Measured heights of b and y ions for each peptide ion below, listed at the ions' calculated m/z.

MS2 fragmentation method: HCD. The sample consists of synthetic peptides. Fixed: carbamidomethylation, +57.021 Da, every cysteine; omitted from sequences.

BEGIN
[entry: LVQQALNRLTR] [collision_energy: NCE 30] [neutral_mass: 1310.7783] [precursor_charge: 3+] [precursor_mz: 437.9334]
m/z  интенсивность  отнесение
175.119  4.00  y1
213.160  6.00  b2
330.201  3.00  y5²⁺
386.743  3.00  y6²⁺
422.262  9.00  y7²⁺
486.291  21.00  y8²⁺
550.320  100.00  y9²⁺
599.854  27.00  y10²⁺
END

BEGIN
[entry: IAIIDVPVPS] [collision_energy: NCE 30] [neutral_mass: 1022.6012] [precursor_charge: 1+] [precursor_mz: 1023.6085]
m/z  интенсивность  отнесение
185.128  16.00  b2
203.103  100.00  y2
298.213  28.00  b3
302.171  2.00  y3
399.224  85.01  y4
411.297  6.00  b4
498.292  4.00  y5
526.324  30.00  b5
625.392  10.00  b6
722.445  9.00  b7
END

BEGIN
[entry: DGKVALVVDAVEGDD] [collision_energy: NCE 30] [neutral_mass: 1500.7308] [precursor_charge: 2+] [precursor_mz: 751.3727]
m/z  интенсивность  отнесение
134.045  45.00  y1
173.056  35.01  b2
249.072  64.99  y2
301.151  18.01  b3
306.093  33.01  y3
342.208  11.00  b7²⁺
391.742  8.00  b8²⁺
400.219  37.01  b4
435.136  74.02  y4
449.256  41.99  b9²⁺
471.256  46.00  b5
484.774  29.00  b10²⁺
534.204  21.00  y5
584.340  71.00  b6
605.241  6.00  y6
683.409  100.00  b7
720.268  6.00  y7
782.477  37.01  b8
819.337  9.00  y8
897.504  31.01  b9
918.405  4.00  y9
968.541  58.98  b10
1067.609  23.00  b11
1196.652  9.00  b12
END